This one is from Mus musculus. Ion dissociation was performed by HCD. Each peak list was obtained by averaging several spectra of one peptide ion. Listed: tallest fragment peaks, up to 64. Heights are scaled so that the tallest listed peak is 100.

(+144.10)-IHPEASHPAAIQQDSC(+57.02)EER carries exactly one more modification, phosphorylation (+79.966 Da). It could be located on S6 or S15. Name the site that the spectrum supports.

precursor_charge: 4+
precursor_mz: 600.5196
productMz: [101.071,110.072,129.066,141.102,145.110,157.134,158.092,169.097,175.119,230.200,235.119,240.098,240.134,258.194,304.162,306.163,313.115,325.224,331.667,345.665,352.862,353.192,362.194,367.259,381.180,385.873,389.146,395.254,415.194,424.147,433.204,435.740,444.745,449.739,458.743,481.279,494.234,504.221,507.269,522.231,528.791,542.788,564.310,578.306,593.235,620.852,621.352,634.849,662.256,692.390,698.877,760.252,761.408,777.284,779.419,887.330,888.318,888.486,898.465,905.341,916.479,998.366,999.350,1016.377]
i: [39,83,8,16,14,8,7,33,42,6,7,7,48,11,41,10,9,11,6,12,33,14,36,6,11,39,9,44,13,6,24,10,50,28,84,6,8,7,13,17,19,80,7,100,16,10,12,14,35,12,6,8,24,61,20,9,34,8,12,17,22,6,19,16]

S15 fits b7^2+ at 458.743, b9^2+ at 542.788 and b10^2+ at 578.306; the alternative, S6, fails to. It sits on S15: (+144.10)-IHPEASHPAAIQQDS(+79.97)C(+57.02)EER.

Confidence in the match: 0.99
Annotated peaks: b10^2+ (578.306) | b7^2+ (458.743) | imm(H) (110.072) | b9^2+ (542.788) | y6-H3PO4 (777.284) | int. PAA (240.134) | b2 (395.254) | y1 (175.119) | y2 (304.162) | imm(Q) (101.071) | b10^3+ (385.873) | b9^3+ (362.194) | y5-H3PO4 (662.256) | int. PA (169.097) | b7-H2O^2+ (449.739) | b6-H2O (761.408) | y3 (433.204) | b7 (916.479) | b6 (779.419) | y7-H3PO4 (905.341) | int. PEASH (522.231) | y4 (593.235) | int. PA-CO (141.102) | b11^2+ (634.849) | whole tag (145.110) | b8^2+ (507.269) | y3-H2O (415.194) | b7-H2O (898.465) | b5 (692.390) | b4 (621.352) | b1 (258.194) | b7^3+ (306.163) | y6-H3PO4^2+ (389.146) | a7 (888.486) | int. HP (235.119) | y1-NH3 (158.092) | a2 (367.259) | b12^2+ (698.877) | int. PAAIQ (481.279) | a1 (230.200)